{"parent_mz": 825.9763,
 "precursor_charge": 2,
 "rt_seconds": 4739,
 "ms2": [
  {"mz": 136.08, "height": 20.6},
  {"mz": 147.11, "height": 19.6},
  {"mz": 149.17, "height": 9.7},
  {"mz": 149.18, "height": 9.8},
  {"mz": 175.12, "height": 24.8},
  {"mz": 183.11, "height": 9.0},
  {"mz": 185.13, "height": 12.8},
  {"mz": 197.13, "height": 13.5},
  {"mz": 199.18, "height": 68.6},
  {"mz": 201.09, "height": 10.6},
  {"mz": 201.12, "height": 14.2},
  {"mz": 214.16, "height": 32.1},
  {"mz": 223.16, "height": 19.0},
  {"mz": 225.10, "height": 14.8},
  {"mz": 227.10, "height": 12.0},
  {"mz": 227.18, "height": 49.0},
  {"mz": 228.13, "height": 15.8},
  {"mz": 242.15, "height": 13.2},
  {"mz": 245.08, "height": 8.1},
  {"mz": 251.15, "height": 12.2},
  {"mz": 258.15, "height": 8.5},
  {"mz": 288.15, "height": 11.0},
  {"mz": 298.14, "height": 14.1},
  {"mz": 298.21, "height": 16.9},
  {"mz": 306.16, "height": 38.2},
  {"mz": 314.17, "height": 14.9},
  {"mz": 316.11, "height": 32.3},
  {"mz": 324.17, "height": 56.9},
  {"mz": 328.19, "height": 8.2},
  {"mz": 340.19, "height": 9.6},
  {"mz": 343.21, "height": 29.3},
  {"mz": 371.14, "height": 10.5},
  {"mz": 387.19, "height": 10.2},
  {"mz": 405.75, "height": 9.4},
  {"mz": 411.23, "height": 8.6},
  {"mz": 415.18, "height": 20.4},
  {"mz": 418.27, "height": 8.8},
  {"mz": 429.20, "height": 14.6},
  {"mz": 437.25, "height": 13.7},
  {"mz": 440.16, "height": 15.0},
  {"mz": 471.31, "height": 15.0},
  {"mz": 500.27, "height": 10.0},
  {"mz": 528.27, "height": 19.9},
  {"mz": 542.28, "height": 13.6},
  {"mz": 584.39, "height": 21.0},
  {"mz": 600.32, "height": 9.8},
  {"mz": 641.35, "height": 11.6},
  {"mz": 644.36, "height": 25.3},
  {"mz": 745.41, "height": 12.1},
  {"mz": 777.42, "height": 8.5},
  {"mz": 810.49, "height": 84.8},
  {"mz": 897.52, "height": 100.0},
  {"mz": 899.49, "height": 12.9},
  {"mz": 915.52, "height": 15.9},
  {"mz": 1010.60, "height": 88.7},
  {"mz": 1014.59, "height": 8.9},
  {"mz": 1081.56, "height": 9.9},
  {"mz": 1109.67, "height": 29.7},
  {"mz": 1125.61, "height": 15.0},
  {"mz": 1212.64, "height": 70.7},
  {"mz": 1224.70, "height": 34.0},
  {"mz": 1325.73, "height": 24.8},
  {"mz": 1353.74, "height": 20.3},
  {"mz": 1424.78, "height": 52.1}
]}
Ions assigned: y1 +R (175.12) | y3 +PA (343.21) | y4 +K (471.31) | y5 +I (584.39) | y7 +PE (810.49) | y7++ (405.75) | y8 +S (897.52) | y9 +L (1010.60) | y10 +V (1109.67) | y11 +D (1224.70) | y12 +E (1353.74) | y13 +A (1424.78) | b2 +II (227.18) | b3 +A (298.21) | b5 +ED (542.28) | b6 +V (641.35) | a2 (199.18) | int. LS-H2O (183.11) | int. IA (185.13) | int. AE (201.09) | int. LS (201.12) | int. PE (227.10) | int. ED (245.08) | int. IAE (314.17) | int. AED (316.11) | int. DVL (328.19) | int. PEI (340.19) | int. AEDV (415.18) | int. IAED (429.20)
Possible identities:
- IIAEDVLSPEIKPAR | 99%
Intensity explained: 57%
Protein: CBS domain protein (HMPREF0397_1783, D5REZ8)
Residues: 163-177
Organism: Fusobacterium nucleatum
Precursor neutral mass: 1649.938 Da
Stretches of unproven order: P9-E10, P13-A14
Probably mixed in: VSHISNIANIYYVR/2 at m/z 824.95, with b3 (324.17) | b4 (437.25) | y4 (600.32) | y9 (1125.61) | b11 (1212.64) | y11 (1325.73)

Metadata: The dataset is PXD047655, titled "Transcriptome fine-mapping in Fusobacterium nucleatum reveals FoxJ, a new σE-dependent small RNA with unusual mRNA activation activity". Sampled organism(s): Fusobacterium nucleatum subsp. nucleatum ATCC 23726. Sample conditions: strain: ATCC 23726; material: cells; genome: NZ_CP028109.1. Cleaved with trypsin. The instrument in this experiment was Orbitrap Fusion; ions were fragmented by HCD.